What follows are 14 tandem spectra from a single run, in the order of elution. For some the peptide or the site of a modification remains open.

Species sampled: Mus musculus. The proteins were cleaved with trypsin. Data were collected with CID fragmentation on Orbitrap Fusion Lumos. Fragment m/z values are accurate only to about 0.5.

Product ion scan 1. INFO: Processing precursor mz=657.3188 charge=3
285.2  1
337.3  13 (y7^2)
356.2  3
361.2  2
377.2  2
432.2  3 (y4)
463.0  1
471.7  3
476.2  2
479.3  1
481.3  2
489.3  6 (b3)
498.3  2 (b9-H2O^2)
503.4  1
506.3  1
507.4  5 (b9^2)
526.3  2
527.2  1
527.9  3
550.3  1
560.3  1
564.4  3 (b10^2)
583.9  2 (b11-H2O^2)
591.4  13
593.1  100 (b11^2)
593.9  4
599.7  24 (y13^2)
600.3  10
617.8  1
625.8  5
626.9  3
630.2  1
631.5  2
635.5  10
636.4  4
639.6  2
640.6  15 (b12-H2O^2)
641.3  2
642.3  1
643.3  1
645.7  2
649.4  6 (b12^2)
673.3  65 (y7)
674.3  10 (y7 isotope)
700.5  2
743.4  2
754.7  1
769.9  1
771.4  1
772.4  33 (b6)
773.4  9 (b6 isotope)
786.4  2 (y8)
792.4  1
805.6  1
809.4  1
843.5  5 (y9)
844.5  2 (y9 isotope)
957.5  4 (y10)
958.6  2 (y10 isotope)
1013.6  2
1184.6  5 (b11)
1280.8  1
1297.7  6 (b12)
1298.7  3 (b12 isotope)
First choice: (+229.16)-DGSPGEP(+15.99)GANGLP(+15.99)GAAGER, probability 0.70
Neutral mass: 1968.935 Da

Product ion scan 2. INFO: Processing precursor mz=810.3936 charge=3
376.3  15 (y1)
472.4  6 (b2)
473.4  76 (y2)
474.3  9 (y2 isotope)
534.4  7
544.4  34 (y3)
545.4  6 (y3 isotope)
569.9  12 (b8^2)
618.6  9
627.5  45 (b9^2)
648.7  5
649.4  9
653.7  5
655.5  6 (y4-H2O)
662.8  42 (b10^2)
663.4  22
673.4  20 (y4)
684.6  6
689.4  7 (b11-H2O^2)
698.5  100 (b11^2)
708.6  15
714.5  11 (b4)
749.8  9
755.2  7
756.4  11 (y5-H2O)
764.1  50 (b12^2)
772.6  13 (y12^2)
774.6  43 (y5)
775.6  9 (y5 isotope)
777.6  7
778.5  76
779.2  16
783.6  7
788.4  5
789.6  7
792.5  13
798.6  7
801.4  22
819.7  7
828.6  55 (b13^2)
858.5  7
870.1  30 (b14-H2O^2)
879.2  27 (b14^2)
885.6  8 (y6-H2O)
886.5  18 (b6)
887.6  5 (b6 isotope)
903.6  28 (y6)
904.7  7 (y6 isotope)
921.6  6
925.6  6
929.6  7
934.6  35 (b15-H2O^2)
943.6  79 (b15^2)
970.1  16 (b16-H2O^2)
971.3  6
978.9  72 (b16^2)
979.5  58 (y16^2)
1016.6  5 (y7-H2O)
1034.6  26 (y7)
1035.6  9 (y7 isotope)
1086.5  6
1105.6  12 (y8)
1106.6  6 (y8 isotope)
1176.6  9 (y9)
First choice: (+229.16)-QNLEGDHN(+0.98)DAAMETEAPK(+229.16), probability 0.90
Monoisotopic mass: 2428.1582 Da | Intensity explained: 77% | Bonds covered: 13 of 17 | Protein: Heat shock 70 kDa protein 4L (Hspa4l, P48722) | Residues: 501-518 | Taxon: Mus musculus | Neutral mass: 2428.159 Da | Stretches of unproven order: Q1-N2, L3-E4, G5-D6, H7-N8

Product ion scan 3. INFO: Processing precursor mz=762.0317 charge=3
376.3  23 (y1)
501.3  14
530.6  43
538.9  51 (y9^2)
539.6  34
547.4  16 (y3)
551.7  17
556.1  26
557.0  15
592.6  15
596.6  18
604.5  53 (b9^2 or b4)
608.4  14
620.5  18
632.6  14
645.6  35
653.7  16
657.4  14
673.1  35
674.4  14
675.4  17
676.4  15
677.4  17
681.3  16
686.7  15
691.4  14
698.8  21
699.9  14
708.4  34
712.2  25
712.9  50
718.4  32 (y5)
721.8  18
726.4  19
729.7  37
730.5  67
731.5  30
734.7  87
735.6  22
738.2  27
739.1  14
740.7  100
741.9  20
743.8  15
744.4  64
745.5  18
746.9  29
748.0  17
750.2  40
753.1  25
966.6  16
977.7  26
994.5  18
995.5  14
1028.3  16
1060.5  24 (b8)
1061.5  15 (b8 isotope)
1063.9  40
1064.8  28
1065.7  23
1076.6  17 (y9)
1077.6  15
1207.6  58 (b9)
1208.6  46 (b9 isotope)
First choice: (+229.16)-EGSTPEDDFPSSSGNGNK(+229.16) at M+1, probability 0.55
Neutral mass: 2283.073 Da (M+1 peak)

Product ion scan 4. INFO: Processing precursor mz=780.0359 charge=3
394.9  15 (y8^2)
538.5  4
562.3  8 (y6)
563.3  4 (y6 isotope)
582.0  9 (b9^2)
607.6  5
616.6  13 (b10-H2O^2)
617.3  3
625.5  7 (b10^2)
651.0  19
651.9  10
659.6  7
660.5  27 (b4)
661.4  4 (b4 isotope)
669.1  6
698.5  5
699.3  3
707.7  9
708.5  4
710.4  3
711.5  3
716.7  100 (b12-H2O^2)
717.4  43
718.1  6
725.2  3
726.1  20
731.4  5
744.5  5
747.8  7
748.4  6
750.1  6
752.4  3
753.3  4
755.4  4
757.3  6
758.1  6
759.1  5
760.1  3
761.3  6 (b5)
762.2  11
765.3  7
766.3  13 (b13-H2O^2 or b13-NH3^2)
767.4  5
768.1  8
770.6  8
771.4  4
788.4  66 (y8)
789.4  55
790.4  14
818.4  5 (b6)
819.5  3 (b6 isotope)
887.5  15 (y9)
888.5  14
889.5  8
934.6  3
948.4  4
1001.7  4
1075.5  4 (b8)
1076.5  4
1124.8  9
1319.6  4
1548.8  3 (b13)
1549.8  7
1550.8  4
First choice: (+229.16)-GDEETGPC(+57.02)SSSLVPEGTGATR at M+2, probability 0.90
Monoisotopic mass: 2335.0801 Da | Intensity explained: 44% | Bonds covered: 9 of 20 | Protein: Lipopolysaccharide-responsive and beige-like anchor protein (Lrba, Q9ESE1) | Residues: 943-963 | Taxon: Mus musculus | Neutral mass: 2337.086 Da (M+2 peak) | Stretches of unproven order: G1-E4, P7-C8, S11-L12, P14-E15, G16-R21

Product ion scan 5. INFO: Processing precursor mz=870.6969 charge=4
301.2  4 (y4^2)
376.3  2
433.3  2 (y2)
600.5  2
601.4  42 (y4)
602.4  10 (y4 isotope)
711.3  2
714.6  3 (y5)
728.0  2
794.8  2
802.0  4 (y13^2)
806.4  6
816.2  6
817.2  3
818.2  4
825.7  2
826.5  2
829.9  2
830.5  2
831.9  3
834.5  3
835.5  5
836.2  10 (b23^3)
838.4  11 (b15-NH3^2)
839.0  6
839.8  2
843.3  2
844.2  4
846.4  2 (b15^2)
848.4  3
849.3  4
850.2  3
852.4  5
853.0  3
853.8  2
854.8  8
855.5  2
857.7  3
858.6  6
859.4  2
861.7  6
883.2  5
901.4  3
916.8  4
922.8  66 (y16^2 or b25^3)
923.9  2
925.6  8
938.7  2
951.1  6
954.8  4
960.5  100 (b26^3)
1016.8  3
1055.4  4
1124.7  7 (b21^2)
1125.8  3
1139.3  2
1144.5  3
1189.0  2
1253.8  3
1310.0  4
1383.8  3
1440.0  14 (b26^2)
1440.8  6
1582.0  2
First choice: (+229.16)-GRGGPPGQFHDNANGGQNGTVQEIM(+15.99)IPAGK(+229.16) at M+1, probability 0.60; or (+229.16)-GRGGPPGQFHDNANGGQN(+0.98)GTVQEIM(+15.99)IPAGK(+229.16), probability 0.20
The extra dalton could be deamidation or an isotope peak.
Neutral mass: 3478.758 Da (M+1 peak)

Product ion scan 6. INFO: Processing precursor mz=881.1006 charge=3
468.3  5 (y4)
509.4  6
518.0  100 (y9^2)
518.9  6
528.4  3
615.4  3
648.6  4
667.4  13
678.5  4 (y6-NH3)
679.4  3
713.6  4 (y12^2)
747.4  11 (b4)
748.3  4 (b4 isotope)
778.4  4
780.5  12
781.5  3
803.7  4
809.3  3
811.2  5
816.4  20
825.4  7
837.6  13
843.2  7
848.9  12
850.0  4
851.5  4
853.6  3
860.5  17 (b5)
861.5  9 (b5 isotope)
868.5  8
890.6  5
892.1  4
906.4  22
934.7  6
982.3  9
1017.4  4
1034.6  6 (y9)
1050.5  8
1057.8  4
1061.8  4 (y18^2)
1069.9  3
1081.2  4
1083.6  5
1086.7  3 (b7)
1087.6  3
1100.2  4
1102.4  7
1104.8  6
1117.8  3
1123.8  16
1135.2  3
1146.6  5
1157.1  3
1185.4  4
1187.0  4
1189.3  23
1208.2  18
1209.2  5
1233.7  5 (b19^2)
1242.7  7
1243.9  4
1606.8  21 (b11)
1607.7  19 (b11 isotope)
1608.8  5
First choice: (+229.16)-C(+57.02)EEVIPEEEFDPQNARPVPR at M+1, probability 0.98
Monoisotopic mass: 2639.2853 Da | Intensity explained: 38% | Bonds covered: 8 of 19 | Protein: Latent-transforming growth factor beta-binding protein 2 (Ltbp2, O08999) | Residues: 212-231 | Taxon: Mus musculus | Neutral mass: 2640.280 Da (M+1 peak) | Stretches of unproven order: C1-E2, E3-V4, P6-E7, E9-D11, P12-R16, P17-P19

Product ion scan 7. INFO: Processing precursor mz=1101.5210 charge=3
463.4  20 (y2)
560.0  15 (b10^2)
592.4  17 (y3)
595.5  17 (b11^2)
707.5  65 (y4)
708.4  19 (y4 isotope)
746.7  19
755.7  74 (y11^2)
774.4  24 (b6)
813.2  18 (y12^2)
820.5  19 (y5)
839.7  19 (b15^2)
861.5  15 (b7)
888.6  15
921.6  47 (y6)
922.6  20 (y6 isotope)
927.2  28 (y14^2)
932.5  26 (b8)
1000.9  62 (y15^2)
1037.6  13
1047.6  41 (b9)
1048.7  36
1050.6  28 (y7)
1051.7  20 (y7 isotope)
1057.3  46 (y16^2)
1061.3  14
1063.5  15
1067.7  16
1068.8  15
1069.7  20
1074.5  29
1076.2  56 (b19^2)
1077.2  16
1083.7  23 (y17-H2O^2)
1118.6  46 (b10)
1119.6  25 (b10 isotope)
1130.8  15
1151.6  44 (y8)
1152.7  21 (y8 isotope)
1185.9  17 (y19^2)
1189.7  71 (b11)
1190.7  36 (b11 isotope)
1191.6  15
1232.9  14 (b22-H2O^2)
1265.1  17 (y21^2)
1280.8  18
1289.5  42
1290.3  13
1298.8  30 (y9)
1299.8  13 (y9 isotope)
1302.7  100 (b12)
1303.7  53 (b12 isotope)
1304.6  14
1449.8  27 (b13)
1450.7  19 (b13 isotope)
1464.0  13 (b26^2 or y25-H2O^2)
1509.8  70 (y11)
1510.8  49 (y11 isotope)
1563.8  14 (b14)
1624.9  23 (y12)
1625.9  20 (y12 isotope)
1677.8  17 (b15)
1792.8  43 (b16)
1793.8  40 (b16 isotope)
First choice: (+229.16)-GAESAESADAAIM(+15.99)NNDPNFTETIDESK(+229.16) at M+1, probability 0.90
Monoisotopic mass: 3300.5346 Da | Intensity explained: 83% | Bonds covered: 19 of 26 | Protein: Contactin-associated protein-like 2 (Cntnap2, Q9CPW0) | Residues: 1301-1327 | Taxon: Mus musculus | Neutral mass: 3301.541 Da (M+1 peak) | Stretches of unproven order: G1-E6, P17-N18, S26-K27

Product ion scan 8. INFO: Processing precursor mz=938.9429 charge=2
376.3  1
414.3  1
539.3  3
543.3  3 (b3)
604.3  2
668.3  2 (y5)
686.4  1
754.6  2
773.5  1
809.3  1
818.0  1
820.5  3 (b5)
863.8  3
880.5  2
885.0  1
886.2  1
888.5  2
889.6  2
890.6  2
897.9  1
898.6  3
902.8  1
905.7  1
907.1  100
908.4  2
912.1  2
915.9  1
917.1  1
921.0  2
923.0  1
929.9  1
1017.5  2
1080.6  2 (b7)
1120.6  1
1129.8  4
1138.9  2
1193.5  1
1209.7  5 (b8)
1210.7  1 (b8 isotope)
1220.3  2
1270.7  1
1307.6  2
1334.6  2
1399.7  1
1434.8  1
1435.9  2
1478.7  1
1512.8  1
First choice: (+229.16)-ALEYNIFEGM(+15.99)EC(+57.02)R, probability 0.60
Neutral mass: 1875.871 Da

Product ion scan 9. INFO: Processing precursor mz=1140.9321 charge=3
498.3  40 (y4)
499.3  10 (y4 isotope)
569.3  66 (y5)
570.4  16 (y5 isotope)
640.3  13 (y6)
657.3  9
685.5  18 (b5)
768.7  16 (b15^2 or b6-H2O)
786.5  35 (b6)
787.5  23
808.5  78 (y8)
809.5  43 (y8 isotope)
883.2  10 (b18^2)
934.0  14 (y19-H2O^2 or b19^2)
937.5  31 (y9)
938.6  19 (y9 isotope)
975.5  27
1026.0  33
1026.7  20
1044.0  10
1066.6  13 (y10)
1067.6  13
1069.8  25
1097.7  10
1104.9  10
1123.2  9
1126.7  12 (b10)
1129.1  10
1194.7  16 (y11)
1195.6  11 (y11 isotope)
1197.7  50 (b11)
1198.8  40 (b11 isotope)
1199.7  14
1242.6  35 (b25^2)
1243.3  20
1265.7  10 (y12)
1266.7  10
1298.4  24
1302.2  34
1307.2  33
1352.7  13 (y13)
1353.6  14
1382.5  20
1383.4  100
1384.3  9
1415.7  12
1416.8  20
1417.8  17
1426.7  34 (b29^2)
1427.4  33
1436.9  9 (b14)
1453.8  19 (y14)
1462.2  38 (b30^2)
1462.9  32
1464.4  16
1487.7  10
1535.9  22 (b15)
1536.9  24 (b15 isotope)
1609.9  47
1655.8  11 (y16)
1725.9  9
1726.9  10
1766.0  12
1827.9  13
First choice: (+229.16)-AVTIATPATAAPAAVSAATTTSAQEEPAAAPEPR at M+1, probability 0.40
Neutral mass: 3419.774 Da (M+1 peak)

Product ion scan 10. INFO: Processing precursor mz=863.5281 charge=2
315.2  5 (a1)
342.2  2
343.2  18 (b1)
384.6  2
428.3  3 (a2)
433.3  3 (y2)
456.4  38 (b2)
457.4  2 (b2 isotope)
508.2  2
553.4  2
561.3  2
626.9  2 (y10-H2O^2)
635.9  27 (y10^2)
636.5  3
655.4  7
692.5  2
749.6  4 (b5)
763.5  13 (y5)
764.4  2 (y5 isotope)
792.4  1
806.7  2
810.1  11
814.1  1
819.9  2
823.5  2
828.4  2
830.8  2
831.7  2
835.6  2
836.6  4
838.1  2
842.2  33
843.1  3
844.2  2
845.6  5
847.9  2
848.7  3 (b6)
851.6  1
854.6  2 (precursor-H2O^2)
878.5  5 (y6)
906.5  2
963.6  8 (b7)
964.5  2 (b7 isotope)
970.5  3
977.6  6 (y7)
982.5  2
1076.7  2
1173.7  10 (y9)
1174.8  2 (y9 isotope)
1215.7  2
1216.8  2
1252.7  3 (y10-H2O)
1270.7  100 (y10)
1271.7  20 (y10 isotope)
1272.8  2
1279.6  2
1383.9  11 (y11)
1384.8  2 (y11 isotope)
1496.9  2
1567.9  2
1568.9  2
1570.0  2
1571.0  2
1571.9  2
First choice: (+229.16)-LLPPVVDTTQGK(+229.16), probability 0.99
Monoisotopic mass: 1725.0442 Da | Intensity explained: 70% | Bonds covered: 7 of 11 | Protein: Carboxylesterase 1C (Ces1c, P23953) | Residues: 21-32 | Taxon: Mus musculus | Neutral mass: 1725.042 Da | Stretches of unproven order: P4-V5, T8-Q10, G11-K12

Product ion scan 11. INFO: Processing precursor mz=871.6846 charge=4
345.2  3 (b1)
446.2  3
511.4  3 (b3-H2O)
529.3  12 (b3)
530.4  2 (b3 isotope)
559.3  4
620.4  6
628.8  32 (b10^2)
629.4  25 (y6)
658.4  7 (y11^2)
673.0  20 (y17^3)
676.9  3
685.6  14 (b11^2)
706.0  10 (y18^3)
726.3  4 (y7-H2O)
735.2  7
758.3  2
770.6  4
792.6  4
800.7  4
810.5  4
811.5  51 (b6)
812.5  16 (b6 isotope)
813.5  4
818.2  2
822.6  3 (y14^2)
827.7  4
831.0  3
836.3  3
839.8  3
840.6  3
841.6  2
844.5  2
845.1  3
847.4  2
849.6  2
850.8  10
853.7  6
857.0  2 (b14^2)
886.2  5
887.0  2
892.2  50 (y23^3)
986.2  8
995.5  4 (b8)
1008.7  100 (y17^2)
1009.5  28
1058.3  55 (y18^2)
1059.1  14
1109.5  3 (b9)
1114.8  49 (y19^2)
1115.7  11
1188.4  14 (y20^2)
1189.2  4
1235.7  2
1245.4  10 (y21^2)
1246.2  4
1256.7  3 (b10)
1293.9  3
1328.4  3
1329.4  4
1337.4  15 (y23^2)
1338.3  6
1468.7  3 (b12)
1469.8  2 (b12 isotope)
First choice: (+229.16)-DPSPGQPSNFIVPFQEQAW(+3.99)QRPDGQPATR, probability 0.80
Neutral mass: 3482.709 Da

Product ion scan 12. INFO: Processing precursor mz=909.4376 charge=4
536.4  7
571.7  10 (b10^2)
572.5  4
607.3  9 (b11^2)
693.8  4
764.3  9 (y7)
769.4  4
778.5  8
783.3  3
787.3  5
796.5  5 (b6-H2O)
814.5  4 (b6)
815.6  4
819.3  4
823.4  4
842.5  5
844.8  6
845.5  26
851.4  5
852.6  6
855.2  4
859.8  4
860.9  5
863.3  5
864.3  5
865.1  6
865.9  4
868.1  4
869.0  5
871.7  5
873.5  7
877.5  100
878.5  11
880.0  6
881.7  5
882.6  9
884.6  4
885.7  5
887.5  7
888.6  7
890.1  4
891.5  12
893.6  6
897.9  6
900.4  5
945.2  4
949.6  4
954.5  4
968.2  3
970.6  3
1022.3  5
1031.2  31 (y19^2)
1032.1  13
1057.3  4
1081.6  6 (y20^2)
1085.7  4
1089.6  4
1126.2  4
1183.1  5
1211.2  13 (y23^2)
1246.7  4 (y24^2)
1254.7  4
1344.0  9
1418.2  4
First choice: (+229.16)-EAELAAGEAAAGDSTPGSSPSSLYYEEPLGQPPR at M+1, probability 0.90
Monoisotopic mass: 3632.7321 Da | Intensity explained: 18% | Bonds covered: 6 of 33 | Protein: Myopalladin (Mypn, Q5DTJ9) | Residues: 235-268 | Taxon: Mus musculus | Neutral mass: 3633.721 Da (M+1 peak) | Stretches of unproven order: E1-A6, G7-A10, G12-S14, P16-E27, P28-R34

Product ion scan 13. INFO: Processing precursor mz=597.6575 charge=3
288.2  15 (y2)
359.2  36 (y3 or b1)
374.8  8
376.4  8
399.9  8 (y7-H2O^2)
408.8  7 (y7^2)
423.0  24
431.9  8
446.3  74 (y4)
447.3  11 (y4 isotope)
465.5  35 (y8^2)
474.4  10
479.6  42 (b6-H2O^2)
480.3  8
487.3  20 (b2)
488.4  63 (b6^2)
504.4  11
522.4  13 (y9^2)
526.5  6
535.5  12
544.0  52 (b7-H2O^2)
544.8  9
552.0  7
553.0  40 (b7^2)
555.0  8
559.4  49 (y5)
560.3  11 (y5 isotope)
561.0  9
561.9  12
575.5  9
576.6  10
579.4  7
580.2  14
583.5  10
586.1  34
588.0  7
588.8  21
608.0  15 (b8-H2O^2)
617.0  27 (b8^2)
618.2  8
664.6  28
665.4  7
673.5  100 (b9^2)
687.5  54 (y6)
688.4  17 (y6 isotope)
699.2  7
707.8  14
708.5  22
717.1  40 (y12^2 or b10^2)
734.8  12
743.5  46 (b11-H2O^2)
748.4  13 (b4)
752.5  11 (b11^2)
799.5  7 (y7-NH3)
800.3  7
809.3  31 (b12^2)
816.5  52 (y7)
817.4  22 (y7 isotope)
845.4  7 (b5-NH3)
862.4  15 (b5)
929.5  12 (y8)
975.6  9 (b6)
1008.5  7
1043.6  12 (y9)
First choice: (+229.16)-EQW(+3.99)ANLEQLSAIR, probability 0.90
Monoisotopic mass: 1789.9526 Da | Intensity explained: 73% | Bonds covered: 9 of 12 | Protein: Spectrin beta chain, non-erythrocytic 1 (Sptbn1, Q62261) | Residues: 724-736 | Taxon: Mus musculus | Neutral mass: 1789.951 Da | Stretches of unproven order: E1-Q2, W3-A4, S10-A11

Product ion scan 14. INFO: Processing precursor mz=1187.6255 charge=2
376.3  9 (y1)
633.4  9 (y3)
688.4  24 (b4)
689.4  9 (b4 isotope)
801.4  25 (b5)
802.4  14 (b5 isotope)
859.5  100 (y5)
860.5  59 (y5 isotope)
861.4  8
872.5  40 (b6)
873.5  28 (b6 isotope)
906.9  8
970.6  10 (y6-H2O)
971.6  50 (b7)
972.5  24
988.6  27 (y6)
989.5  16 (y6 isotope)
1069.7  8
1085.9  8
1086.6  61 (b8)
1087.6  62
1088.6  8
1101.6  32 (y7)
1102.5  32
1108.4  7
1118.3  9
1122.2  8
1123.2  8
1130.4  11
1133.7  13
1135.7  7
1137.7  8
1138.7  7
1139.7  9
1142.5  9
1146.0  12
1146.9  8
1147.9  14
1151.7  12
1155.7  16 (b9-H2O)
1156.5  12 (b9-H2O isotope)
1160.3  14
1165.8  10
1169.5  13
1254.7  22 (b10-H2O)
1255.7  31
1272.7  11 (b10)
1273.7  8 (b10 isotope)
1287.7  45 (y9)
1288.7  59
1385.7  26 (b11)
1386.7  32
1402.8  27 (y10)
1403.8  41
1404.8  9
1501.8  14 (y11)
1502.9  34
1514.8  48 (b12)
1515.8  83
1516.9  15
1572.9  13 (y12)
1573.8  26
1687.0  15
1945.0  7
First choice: (+229.16)-AEEELAVDSVLEPEQEK(+229.16) at M+1, probability 0.99
Monoisotopic mass: 2372.2364 Da | Intensity explained: 52% | Bonds covered: 10 of 16 | Protein: Eukaryotic translation initiation factor 4 gamma 3 (Eif4g3, Q80XI3) | Residues: 526-542 | Taxon: Mus musculus | Neutral mass: 2373.236 Da (M+1 peak) | Stretches of unproven order: A1-E4, S9-V10, P13-E14, Q15-E16